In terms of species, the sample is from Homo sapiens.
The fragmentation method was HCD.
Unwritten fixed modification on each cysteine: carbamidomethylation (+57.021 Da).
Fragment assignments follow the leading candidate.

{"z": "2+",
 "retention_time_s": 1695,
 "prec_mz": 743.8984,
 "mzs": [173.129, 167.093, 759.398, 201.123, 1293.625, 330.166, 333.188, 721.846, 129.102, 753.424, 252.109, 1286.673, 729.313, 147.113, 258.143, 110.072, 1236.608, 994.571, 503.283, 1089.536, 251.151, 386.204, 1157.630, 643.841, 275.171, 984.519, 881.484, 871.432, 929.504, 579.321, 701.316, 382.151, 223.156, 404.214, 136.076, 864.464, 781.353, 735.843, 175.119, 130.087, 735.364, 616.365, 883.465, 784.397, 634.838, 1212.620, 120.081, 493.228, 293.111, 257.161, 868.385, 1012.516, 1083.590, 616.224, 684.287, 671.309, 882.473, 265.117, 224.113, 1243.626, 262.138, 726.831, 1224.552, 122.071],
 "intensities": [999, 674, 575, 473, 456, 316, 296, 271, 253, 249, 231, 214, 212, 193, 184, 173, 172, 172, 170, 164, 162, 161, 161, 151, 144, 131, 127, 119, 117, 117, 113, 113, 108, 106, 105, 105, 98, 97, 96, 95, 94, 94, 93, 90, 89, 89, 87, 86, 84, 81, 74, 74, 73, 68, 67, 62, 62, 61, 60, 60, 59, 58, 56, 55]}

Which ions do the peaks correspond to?
147.11 y1 +K | 275.17 y2 +Q | 404.21 y3 +E | 503.28 y4 +V | 616.37 y5 +I | 753.42 y6 +H | 881.48 y7 +Q | 994.57 y8 +L | 1157.63 y9 +Y | 579.32 y9++ | 1286.67 y10 +E | 643.84 y10++ | 201.12 b2 +TV | 330.17 b3 +E | 493.23 b4 +Y | 871.43 b7 +LQH | 984.52 b8 +I | 1083.59 b9 +V | 1212.62 b10 +E | 129.10 y1-H2O | 130.09 y1-NH3 | 257.16 y2-H2O | 258.14 y2-NH3 | 386.20 y3-H2O | 864.46 y7-NH3 | 634.84 y10-H2O++ | 173.13 a2 | 223.16 int HI-CO | 251.15 int HI | 265.12 int EY-CO | 293.11 int EY | 110.07 imm(H) | 136.08 imm(Y)

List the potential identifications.
TVEYLQHIVEQK
Chance of being right: 0.99

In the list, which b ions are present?
b2, b3, b4, b7, b8, b9 and b10.

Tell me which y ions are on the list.
y1, y2, y3, y4, y5, y6, y7, y8, y9 and y10.

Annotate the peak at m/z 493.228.
The peak at m/z 493.228 comes from b4, that is, the first 4 residues (TVEY), charge 1+.